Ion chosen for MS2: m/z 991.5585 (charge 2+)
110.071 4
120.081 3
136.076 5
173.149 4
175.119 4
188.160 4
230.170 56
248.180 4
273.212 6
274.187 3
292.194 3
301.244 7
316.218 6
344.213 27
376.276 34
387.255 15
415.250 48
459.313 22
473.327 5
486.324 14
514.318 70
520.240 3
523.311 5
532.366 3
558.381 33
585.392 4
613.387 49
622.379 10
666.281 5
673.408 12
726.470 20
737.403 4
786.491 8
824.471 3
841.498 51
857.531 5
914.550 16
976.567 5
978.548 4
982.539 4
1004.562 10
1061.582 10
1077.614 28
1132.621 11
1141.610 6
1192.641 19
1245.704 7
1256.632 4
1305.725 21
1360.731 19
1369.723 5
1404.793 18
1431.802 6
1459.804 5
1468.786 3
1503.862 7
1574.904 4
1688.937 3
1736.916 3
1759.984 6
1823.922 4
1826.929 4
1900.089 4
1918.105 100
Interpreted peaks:
136.076: Y immonium
230.170: tag ion
316.218: a1
344.213: b1
376.276: y1
387.255: a2
415.250: b2
459.313: y2-CH4SO
486.324: a3
514.318: b3
523.311: y2
558.381: y3-CH4SO
585.392: a4
613.387: b4
622.379: y3
673.408: y4-CH4SO
726.470: b5
737.403: y4
786.491: y5-CH4SO
824.471: b6-NH3
841.498: b6
857.531: y6-CH4SO
914.550: y7-CH4SO
976.567: a7
978.548: y7
1004.562: b7
1061.582: b8
1077.614: y8-CH4SO
1132.621: b9
1141.610: y8
1192.641: y9-CH4SO
1245.704: b10
1256.632: y9
1305.725: y10-CH4SO
1360.731: b11
1369.723: y10
1404.793: y11-CH4SO
1431.802: a12
1459.804: b12
1468.786: y11
1503.862: y12-CH4SO
1574.904: y13-CH4SO
Sequence: [TMT6plex]-NAVVLDYGALDVM[Oxidation]K[TMT6plex] (very strong)
Mods: a TMT 6/10/11-plex tag on the N-terminus, oxidation on M13 and a TMT 6/10/11-plex tag on K14 | Mass error: +3.3 ppm | Intensity explained: 79% | Bond coverage: 13 of 13 | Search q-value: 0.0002 | Neutral mass: 1981.102 Da | Stretches of unproven order: none

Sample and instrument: The analysed material came from Staphylococcus aureus. Recorded for this sample: tmt mix: ticagrelor doses and temperatures (2D thermal proteome profiling). Protein digestion was performed with trypsin. Acquisition instrument: Q Exactive.